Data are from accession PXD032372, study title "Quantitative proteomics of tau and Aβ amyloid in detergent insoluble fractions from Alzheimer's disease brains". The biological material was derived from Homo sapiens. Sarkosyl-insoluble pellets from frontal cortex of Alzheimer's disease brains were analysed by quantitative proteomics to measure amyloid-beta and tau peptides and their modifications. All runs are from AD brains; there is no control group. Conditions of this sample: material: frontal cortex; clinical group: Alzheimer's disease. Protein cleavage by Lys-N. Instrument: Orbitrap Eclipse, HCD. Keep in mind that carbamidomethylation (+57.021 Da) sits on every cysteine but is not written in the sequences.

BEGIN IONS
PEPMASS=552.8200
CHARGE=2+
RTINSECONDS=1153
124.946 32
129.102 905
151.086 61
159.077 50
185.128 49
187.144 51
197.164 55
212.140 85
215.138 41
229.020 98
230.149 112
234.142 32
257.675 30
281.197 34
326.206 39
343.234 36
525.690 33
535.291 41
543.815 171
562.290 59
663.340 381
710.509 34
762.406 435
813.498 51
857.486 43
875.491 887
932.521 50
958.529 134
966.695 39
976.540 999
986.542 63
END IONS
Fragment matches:
- 159.077: y(2)-H2O+
- 187.144: internal TL-CO
- 212.140: b(2)-H2O+
- 215.138: internal TL
- 230.149: b(2)+
- 326.206: b(3)-NH3+
- 343.234: b(3)+
- 543.815: p-H2O++
- 562.290: y(5)+
- 663.340: y(6)+
- 762.406: y(7)+
- 857.486: y(8)-H2O+
- 875.491: y(8)+
- 958.529: y(9)-H2O+
- 976.540: y(9)+
Top candidate: KTLVTRTQGT
Assignment confidence: 99%
Mods: none; Chemical formula: C46H85N15O16; Monoisotopic mass: 1103.6299 Da; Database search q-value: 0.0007; Source protein: Small ribosomal subunit protein eS1 (RPS3A, P61247); Position in protein: 46-55; Protein's organism: Homo sapiens; Stretches of unproven order: R6-T10